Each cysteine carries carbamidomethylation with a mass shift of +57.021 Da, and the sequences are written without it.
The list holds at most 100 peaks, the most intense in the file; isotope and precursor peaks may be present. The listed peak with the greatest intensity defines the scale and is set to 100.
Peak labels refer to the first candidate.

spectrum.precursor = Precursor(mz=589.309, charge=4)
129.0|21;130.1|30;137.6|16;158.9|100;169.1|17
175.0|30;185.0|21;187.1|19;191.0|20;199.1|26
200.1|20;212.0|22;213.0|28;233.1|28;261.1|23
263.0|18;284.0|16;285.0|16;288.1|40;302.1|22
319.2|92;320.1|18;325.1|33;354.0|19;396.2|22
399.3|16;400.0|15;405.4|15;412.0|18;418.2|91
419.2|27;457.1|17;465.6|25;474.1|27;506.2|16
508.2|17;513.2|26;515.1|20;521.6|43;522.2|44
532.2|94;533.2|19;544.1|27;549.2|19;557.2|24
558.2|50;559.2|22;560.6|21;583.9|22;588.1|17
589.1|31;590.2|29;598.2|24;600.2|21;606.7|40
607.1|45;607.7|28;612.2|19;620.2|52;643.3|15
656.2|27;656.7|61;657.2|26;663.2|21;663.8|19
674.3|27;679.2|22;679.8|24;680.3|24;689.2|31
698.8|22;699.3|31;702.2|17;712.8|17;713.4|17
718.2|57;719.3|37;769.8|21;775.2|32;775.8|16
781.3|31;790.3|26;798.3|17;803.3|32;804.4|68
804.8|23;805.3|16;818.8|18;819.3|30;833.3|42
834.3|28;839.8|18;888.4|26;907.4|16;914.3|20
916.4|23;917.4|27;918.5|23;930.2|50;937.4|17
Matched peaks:
175.0: y1
319.2: y3
418.2: y4
532.2: y5
718.2: y6
833.3: y7
930.2: y8
522.2: y9(2+)
607.1: y11(2+)
656.7: b12(2+)
712.8: b13(2+)
818.8: b15(2+)
680.3: b6-17
169.1: a2
158.9: W immonium
419.2: y4+i
533.2: y5+i
Potential peptides:
* VPNISWHGIHLGIPDWNVGSR [very strong]
PTMs: none | Formula: C108H160N32O28 | Theoretical neutral mass: 2353.2080 Da | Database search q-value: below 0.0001 | Taxon: Trichodesmium erythraeum | Precursor neutral mass: 2353.207 Da | Order not shown by the fragments: V1-H10, L11-G12, G19-S20

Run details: Sample: Trichodesmium erythraeum IMS101. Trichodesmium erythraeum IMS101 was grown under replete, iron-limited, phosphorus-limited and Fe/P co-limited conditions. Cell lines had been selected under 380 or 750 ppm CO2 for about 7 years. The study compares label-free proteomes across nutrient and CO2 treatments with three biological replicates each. Conditions of this sample: strain: IMS101. Proteolysis: trypsin. Acquisition was done on Orbitrap Fusion. Low-resolution MS/MS; allow 0.5 m/z on fragment masses.